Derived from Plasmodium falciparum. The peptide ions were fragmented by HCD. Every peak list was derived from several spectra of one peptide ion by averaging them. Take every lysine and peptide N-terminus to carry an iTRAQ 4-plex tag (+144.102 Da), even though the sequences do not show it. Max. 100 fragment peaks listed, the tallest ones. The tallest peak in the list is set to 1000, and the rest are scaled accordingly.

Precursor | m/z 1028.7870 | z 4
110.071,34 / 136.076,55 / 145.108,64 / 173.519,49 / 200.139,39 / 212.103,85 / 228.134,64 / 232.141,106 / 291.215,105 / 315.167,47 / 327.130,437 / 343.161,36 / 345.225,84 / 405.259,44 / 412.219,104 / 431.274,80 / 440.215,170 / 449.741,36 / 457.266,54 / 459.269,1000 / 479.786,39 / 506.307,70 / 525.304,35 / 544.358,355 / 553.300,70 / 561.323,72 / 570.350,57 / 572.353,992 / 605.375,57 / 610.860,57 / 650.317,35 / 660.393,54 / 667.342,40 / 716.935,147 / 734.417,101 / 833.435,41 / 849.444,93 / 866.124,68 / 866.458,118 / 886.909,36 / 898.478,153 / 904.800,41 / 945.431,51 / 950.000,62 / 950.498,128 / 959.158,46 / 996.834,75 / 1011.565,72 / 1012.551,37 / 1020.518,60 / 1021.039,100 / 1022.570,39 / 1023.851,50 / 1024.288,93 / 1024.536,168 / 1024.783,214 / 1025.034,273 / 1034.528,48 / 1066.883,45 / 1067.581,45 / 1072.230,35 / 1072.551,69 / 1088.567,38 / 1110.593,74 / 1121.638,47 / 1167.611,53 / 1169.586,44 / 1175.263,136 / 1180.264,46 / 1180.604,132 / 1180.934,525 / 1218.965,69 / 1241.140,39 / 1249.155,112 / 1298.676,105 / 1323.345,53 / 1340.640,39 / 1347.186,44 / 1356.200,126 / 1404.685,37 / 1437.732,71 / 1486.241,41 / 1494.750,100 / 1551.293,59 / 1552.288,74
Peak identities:
| m/z | ion |
|---|---|
| 136.08 | immonium Y |
| 145.11 | whole tag |
| 200.14 | internal LN-CO |
| 212.10 | internal PN |
| 228.13 | internal LN |
| 232.14 | b1+ |
| 291.22 | y1+ |
| 315.17 | internal VTN |
| 327.13 | internal PND |
| 343.16 | internal NDI |
| 345.23 | b2+ |
| 405.26 | y2+ |
| 431.27 | a3+ |
| 440.22 | internal IPND |
| 459.27 | b3+ |
| 506.31 | y3+ |
| 544.36 | a4+ |
| 553.30 | internal PNDIL |
| 561.32 | y7++ |
| 572.35 | b4+ |
| 605.38 | y4+ |
| 610.86 | y8++ |
| 660.39 | y9++ |
| 667.34 | internal PNDILN |
| 716.94 | y10++ |
| 734.42 | y5+ |
| 849.44 | y6+ |
| 866.12 | y20+++ |
| 866.46 | y20+++ 13C |
| 898.48 | b7+ |
| 996.83 | y23+++ |
| 1011.57 | b8+ |
| 1012.55 | b8+ 13C |
| 1024.29 | precursor-H2O++++ |
| 1024.54 | precursor-NH3++++ |
| 1024.78 | precursor-NH3++++ 13C |
| 1025.03 | precursor-NH3++++ 13C2 |
| 1034.53 | y24+++ |
| 1072.23 | y25+++ |
| 1072.55 | y25+++ 13C |
| 1088.57 | b26+++ |
| 1110.59 | y17++ |
| 1121.64 | y7+ |
| 1167.61 | y18++ |
| 1180.93 | y28+++ |
| 1249.16 | y19++ |
| 1298.68 | y20++ |
| 1340.64 | b22++ |
| 1347.19 | y21-H2O++ |
| 1356.20 | y21++ |
| 1437.73 | y22++ |
| 1486.24 | y23-NH3++ |
| 1494.75 | y23++ |
| 1551.29 | y24++ |
Assignment: SLNIPNDILNYDVYNSSNNRNDIVVKDEVTNK
Posterior probability: 99%
Modifications: only the fixed ones
Chemical formula: C169[13C]9H287N48[15N]3O60
Theoretical neutral mass: 4111.1187 Da
Intensity explained: 80%
Bond coverage: 23 of 31
Protein match: Merozoite surface protein P41 (PF41, Q8I1Y0)
Position in protein: 191-222